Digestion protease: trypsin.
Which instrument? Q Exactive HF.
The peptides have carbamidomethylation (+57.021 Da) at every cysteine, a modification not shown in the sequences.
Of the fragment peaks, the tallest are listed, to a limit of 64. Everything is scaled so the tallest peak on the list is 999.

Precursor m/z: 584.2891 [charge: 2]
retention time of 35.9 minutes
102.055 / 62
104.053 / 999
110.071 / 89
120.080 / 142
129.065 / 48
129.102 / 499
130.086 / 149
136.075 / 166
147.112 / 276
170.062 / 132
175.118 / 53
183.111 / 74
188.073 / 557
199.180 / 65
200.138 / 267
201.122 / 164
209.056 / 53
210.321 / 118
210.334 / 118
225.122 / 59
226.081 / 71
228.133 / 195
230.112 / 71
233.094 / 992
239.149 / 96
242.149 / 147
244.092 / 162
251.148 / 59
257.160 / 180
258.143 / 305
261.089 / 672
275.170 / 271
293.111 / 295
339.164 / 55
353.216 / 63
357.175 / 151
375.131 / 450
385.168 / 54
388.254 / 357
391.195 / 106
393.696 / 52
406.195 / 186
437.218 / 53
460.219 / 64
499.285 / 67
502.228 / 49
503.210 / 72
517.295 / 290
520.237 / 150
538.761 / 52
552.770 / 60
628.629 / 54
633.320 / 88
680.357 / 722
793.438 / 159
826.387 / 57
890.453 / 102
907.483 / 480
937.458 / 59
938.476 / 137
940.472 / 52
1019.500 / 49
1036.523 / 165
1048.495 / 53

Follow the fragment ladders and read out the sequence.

For the precursor at m/z 584.2891 in charge state 2+, the neutral mass is 1166.564 Da.

y ladder from the C-terminus, baseline water + proton = 19.018:
y1 147.112: +128.094 = K
y2 275.170: +128.058 = Q
y3 388.254: +113.084 = L/I
y4 517.295: +129.041 = E
y5 680.357: +163.062 = Y
y6 793.438: +113.081 = L/I
y7 907.483: +114.045 = N
y8 1036.523: +129.040 = E
Delta (MH+ - last y): 131.05 = M

b series, N-terminal end first, starting from the mass of a proton (1.007):
b2 261.089: +260.082 = possibly E + M
b3 375.131: +114.042 = N

For the matched peptide, MENIYELQK, the calculated mass is 1166.564 Da. Telling L from I takes more than these masses.

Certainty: 99%
Interpreted peaks: immonium E at 102.055 | immonium M at 104.053 | y1-H2O at 129.102 | y1-NH3 at 130.086 | immonium Y at 136.075 | y1 at 147.112 | NI-CO internal at 200.138 | EN-H2O internal at 226.081 | NI internal at 228.133 | a2 at 233.094 | LQ internal at 242.149 | EN internal at 244.092 | y2-H2O at 257.160 | y2-NH3 at 258.143 | b2 at 261.089 | y2 at 275.170 | YE internal at 293.111 | ENI-H2O internal at 339.164 | ENI internal at 357.175 | b3 at 375.131 | y3 at 388.254 | NIY internal at 391.195 | IYE internal at 406.195 | y4-H2O at 499.285 | y4 at 517.295 | ENIY internal at 520.237 | y5 at 680.357 | y6 at 793.438 | y7-NH3 at 890.453 | y7 at 907.483 | y8-NH3 at 1019.500 | y8 at 1036.523